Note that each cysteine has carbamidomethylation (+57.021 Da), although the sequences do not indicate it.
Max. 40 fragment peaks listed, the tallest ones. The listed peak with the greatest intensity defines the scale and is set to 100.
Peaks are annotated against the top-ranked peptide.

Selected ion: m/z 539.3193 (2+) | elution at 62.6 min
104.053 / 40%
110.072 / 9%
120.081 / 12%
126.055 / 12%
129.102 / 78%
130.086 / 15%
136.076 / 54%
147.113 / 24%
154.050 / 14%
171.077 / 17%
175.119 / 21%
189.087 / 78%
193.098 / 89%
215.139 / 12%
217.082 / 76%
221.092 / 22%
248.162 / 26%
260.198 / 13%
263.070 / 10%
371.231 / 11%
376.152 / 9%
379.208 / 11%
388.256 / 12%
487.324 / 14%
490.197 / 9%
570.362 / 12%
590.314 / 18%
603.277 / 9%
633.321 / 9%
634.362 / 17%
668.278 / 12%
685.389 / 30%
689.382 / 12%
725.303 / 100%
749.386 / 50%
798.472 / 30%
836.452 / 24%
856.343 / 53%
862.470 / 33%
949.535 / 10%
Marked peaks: 129.102 = y1-H2O | 248.162 = y2 | 147.113 = y1 | 836.452 = y8 | 590.314 = y6 | 130.086 = y1-NH3 | 689.382 = y7 | 120.081 = imm F | 949.535 = y9
Top hit: KLFVGGLDTK, 0.90
PTMs: none
Molecular formula: C50H84N12O14
Calculated mass: 1076.6230 Da
Error: +1.0 ppm
Matched intensity: 20%
Cleavages seen: 6 of 9
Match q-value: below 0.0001
Protein: RRM domain-containing protein (DPMN_128758, A0A9D4H026)
Protein positions: 21-30
Order not shown by the fragments: G5-D8

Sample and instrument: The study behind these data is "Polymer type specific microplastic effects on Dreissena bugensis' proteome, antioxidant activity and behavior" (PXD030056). Biological source: Dreissena rostriformis bugensis. Conditions of this sample: material: digestive gland. enzyme=trypsin. Run on Q Exactive HF-X.